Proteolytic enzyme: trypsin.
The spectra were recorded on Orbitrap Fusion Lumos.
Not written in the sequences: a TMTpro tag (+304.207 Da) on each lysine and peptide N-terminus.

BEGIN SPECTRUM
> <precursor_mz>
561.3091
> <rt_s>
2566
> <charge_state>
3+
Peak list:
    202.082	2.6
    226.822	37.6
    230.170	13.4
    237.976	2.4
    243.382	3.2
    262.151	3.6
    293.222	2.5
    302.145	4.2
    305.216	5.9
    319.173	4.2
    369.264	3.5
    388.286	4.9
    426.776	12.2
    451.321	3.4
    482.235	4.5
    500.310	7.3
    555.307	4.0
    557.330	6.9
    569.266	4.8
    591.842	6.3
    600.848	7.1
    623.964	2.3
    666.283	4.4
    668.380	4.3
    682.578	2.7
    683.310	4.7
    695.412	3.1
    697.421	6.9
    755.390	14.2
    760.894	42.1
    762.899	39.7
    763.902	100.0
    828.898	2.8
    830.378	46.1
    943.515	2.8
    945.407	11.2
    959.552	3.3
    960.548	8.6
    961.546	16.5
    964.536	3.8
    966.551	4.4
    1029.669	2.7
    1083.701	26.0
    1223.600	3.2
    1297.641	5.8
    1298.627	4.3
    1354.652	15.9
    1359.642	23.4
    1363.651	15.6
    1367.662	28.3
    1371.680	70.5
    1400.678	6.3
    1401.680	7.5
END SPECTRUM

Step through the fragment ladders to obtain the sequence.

Precursor record: m/z 561.3091 | charge 3+ | neutral mass 1680.905 Da.

y series, read from the C-terminus, starting from water plus a proton (19.018):
y2 262.151: +243.133 = tentatively R + S, order unknown
y3 319.173: +57.022 = G
y4 482.235: +163.062 = Y
y5 569.266: +87.031 = S
y6 683.310: +114.044 = N
y7 830.378: +147.068 = F
y8 945.407: +115.029 = D
Subtract the last y ion from the whole peptide (MH+): 736.51 = K(+304.21) with the terminal +304.21

What the steps support is KDFNSYG<gap 243.133>; they leave the rest open.

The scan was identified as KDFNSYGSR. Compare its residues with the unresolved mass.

SR weighs 243.133, for the gap of 243.133.
Whole peptide: calculated 1680.908 Da, measured 1680.905.

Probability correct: 0.99
Fragment matches:
  262.151 y2+
  302.145 y3-NH3+
  305.216 whole tag
  319.173 y3+
  369.264 b1++
  426.776 b2++
  482.235 y4+
  500.310 b3++
  555.307 p-H2O+++
  557.330 b4++
  569.266 y5+
  591.842 b5-H2O++
  600.848 b5++
  666.283 y6-NH3+
  683.310 y6+
  830.378 y7+
  945.407 y8+